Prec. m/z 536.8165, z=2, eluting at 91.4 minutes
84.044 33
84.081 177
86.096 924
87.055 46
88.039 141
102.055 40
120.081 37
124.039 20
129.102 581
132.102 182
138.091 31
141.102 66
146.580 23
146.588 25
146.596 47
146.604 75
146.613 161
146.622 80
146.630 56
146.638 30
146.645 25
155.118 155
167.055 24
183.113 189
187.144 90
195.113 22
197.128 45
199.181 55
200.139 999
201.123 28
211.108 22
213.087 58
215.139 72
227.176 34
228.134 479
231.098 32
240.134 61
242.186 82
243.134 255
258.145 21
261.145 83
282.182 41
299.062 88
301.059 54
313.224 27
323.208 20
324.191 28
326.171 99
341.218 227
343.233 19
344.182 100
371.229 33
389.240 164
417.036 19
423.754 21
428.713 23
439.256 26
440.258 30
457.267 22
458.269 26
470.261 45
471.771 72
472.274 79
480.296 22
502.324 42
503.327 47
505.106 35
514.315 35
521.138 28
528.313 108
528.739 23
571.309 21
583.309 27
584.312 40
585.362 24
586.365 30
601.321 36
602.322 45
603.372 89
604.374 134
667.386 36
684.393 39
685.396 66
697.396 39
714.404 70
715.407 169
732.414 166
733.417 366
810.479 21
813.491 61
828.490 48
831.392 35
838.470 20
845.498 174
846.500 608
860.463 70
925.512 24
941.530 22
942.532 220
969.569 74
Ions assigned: 132.102 y(1) | 261.145 y(2) | 389.240 y(3) | 502.324 y(4) | 603.372 y(5) | 732.414 y(6) | 845.498 y(7) | 228.134 b(2) | 341.218 b(3) | 470.261 b(4) | 571.309 b(5) | 684.393 b(6) | 941.530 b(8) | 243.134 y(2)-H2O | 371.229 y(3)-H2O | 585.362 y(5)-H2O | 714.404 y(6)-H2O | 211.108 b(2)-NH3 | 323.208 b(3)-H2O | 324.191 b(3)-NH3 | 87.055 a(1) | 200.139 a(2) | 313.224 a(3) | 187.144 internal-TL-CO | 197.128 internal-TL-H2O | 199.181 internal-LL-CO | 213.087 internal-ET-H2O | 215.139 internal-TL | 227.176 internal-LL | 231.098 internal-ET | 240.134 internal-KE-H2O | 242.186 internal-LK | 258.145 internal-KE | 326.171 internal-LET-H2O | 343.233 internal-TLK | 344.182 internal-LET | 457.267 internal-LLET | 472.274 internal-ETLK | 84.044 immonium E-H2O | 84.081 immonium K-NH3 | 86.096 immonium L/I | 102.055 immonium E
Assignment: NLLETLKEL [confident, 99%]
PTMs: none | Calculated monoisotopic mass: 1071.6176 Da | Explained intensity: 53% | Cleavages seen: 7 of 8

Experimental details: The material is from Homo sapiens. Recorded for this sample: run type: fraction series; strain: SK-N-MC expressing HLA-A*02:01; material: cells; health: Ewing sarcoma; treatment: interferon gamma; dose: 100 IU/mL; time: 24 h; extract: HLA class I peptides (bb7.2 immunoprecipitation); fraction: 1. A protease was not used on the sample before the peptides were measured. Which instrument and fragmentation? Orbitrap Fusion and HCD.